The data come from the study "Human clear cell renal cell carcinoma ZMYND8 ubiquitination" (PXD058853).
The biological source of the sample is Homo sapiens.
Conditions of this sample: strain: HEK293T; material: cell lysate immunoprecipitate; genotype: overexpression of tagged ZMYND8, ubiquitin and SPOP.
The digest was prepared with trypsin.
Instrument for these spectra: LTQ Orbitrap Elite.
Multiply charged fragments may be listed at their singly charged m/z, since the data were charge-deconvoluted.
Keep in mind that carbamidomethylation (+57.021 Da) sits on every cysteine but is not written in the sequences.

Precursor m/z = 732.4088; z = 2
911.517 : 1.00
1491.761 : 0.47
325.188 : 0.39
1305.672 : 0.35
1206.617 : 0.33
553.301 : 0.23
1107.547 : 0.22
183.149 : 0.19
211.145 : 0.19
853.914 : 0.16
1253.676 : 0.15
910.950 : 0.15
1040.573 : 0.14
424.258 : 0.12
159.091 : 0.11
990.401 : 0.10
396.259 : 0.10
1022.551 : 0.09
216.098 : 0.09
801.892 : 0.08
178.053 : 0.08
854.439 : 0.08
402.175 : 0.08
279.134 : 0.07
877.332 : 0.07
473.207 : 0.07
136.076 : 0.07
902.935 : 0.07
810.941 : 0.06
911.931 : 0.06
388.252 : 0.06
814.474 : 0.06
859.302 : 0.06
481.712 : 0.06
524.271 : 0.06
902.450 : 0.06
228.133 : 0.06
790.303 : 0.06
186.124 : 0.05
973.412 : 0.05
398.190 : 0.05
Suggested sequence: PLNVEPPLTDLQK
Est. probability: 0.99
Formula: C66H110N16O21 | Monoisotopic mass: 1462.8031 Da | Intensity explained: 48% | Bond coverage: 6 of 12 | Source protein: Cell division cycle 5-like protein (CDC5L, Q99459) | Residues: 558-570 | Species: Homo sapiens | Observed mass: 1462.803 Da | Order not fixed by the main ion series: P1-L2, P7-D10, L11-K13
Explained peaks: y3 (388.252), y7 (814.474), y8 (911.517), y9 (1040.573), y11 (1253.676), b2 (211.145), b3 (325.188), b4 (424.258), b5 (553.301), y9-H2O (1022.551), a2 (183.149), a4 (396.259), internal-LN (228.133), internal-PPLTD (524.271)